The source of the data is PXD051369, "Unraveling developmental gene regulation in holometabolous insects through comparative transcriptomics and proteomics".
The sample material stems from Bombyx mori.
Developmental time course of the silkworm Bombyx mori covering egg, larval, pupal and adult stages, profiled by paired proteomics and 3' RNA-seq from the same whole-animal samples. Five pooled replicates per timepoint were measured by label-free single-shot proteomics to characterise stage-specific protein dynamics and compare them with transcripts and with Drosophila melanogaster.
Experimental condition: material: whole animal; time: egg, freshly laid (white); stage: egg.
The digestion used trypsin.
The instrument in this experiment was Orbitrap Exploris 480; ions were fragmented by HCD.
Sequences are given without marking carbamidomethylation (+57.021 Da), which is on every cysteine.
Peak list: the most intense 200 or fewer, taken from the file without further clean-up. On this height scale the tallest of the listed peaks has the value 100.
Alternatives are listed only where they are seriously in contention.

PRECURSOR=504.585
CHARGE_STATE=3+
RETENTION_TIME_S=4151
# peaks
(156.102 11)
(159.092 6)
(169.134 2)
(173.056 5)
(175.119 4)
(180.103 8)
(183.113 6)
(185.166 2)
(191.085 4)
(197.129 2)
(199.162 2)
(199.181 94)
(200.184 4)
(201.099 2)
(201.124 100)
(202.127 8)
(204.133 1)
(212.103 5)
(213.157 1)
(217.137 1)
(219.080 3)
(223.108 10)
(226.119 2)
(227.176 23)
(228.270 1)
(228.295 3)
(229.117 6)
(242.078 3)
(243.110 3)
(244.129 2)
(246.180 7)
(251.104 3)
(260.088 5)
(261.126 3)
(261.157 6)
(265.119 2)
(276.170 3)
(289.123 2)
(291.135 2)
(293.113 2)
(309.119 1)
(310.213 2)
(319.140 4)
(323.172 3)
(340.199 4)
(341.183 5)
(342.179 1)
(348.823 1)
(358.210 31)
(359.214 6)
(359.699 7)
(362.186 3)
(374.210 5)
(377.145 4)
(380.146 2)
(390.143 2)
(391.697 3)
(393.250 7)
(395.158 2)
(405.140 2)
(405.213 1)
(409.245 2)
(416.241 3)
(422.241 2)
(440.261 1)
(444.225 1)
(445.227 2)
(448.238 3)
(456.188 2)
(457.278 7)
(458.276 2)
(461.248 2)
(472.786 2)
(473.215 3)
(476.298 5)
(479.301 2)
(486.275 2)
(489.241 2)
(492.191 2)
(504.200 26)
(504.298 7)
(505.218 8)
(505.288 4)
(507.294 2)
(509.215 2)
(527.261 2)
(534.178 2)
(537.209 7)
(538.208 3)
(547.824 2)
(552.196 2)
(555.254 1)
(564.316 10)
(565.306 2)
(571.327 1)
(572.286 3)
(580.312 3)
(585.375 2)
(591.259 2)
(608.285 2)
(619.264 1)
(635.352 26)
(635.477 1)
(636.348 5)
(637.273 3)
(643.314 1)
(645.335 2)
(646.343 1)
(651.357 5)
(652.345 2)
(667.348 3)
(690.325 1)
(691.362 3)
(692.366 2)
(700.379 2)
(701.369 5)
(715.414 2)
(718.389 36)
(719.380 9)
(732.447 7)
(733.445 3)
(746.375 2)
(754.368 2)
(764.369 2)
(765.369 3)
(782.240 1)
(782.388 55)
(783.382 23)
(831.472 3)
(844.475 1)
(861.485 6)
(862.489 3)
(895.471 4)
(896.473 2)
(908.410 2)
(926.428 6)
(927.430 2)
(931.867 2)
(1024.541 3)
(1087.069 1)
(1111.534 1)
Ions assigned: y2 +NK = 261.157; y3 +P = 358.210; y4 +V = 457.278; y5 +K = 585.375; y6 +F = 732.447; y7 +E = 861.485; y8 +Y = 1024.541; b2 +DI = 229.117; y2-NH3 = 244.129; y3-H2O = 340.199; y3-NH3 = 341.183; y6-NH3 = 715.414; y7-H2O++ = 422.241; a2 = 201.124; int GDS-H2O = 242.078; int GDS = 260.088; int SYE = 380.146; int EFK = 405.213; a2 13C = 202.127; y3 13C = 359.214; y6 13C = 733.445; y7 13C = 862.489
Ranking:
* DIGDSYEFKVPNK: 99%
Molecular formula: C68H102N16O23 | Backbone bonds with an ion: 8 of 12 | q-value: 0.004